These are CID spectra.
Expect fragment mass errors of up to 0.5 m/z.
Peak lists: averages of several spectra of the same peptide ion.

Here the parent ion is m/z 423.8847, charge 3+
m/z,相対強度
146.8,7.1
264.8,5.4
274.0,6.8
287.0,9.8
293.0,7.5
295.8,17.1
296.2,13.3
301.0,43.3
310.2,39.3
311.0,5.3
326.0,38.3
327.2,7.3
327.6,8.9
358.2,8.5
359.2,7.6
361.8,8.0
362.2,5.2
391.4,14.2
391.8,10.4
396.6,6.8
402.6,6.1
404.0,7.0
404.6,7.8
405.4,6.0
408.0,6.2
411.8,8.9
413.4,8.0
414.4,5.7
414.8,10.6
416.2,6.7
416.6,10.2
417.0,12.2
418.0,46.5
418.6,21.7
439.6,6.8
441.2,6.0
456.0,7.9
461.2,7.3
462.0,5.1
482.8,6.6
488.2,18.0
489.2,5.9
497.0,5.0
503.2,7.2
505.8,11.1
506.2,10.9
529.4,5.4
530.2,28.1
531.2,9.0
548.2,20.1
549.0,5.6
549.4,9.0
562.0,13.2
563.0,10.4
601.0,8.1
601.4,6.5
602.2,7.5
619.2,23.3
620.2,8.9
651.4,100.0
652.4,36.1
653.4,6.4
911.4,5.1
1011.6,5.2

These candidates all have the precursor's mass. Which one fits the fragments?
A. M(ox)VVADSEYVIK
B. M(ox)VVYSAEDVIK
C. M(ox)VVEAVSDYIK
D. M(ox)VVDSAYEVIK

Result: D, M(ox)VVDSAYEVIK. Looking at matched b and y ions, we get 8 for A, 4 for B, 3 for C and 12 for D.

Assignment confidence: 0.99
Explained peaks: y4 488.2, y5 651.4, y5^2+ 326.0, y6^2+ 361.8, y10^2+ 562.0, b4 461.2, b5 548.2, b6 619.2, b6^2+ 310.2, b7^2+ 391.8, b8 911.4, b9^2+ 505.8, b5-H2O 530.2, b6-H2O^2+ 301.0, p-H2O^3+ 418.0, y4 iso1 489.2, b5-H2O iso1 531.2, b6 iso1 620.2, y5 iso1 652.4